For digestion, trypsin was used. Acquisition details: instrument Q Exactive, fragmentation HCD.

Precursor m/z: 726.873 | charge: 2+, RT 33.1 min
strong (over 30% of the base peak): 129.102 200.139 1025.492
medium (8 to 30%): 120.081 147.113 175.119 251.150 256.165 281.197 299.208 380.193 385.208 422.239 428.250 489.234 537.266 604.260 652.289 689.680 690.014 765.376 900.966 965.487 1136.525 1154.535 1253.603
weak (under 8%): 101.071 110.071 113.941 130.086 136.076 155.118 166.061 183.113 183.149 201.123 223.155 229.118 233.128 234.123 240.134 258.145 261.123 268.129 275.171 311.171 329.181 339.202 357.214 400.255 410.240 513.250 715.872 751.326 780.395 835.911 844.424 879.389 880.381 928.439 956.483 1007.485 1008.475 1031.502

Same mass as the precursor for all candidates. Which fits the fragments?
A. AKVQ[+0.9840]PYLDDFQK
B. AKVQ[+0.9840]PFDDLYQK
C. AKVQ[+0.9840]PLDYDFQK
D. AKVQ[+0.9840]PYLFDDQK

A - AKVQ[+0.9840]PYLDDFQK. Matching b and y ions: 15 for A, 10 for B, 13 for C and 12 for D.

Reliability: 99%
Peak labels:
101.071: imm. Q
120.081: imm. F
129.102: y1-18
130.086: y1-17
136.076: imm. Y
147.113: y1
183.113: b2-17
200.139: b2
201.123: int VQ[+0.9840]-28
229.118: int VQ[+0.9840]
233.128: int PY-28
258.145: y2-17
261.123: int PY
275.171: y2
281.197: b3-18
299.208: b3
357.214: int KVQ[+0.9840]
400.255: a4
410.240: b4-18
422.239: y3
428.250: b4
489.234: int VQ[+0.9840]PY
513.250: y8^2
537.266: y4
604.260: int PYLDD
652.289: y5
751.326: int PYLDDF
765.376: y6
928.439: y7
1007.485: y8-18
1008.475: y8-17
1025.492: y8
1031.502: b9
1136.525: y9-18
1154.535: y9
1253.603: y10